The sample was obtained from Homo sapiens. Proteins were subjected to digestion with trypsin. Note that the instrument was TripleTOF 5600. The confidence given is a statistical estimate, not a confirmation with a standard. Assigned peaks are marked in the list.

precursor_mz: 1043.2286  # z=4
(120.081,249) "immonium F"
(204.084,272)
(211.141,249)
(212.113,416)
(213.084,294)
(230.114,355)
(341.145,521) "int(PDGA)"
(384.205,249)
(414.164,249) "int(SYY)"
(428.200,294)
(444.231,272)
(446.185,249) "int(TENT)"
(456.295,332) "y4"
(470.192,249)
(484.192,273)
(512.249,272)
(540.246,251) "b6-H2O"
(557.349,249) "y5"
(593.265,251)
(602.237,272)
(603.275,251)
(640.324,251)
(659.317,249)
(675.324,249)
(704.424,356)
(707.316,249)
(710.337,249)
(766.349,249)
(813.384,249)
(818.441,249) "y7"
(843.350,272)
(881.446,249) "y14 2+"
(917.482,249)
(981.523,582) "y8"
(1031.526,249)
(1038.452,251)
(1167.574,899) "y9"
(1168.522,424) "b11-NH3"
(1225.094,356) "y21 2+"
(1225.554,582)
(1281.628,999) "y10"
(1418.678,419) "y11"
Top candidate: GGVTENTSYYIFTQC[Carbamidomethyl]PDGAFEAFPVHNWYNFTPLAR
Estimated confidence: very likely
PTMs: carbamidomethylation on C15
Molecular formula: C193H265N47O56S
Monoisotopic mass: 4168.9054 Da
Share of listed intensity explained: 45%
Bonds covered: 9 of 35
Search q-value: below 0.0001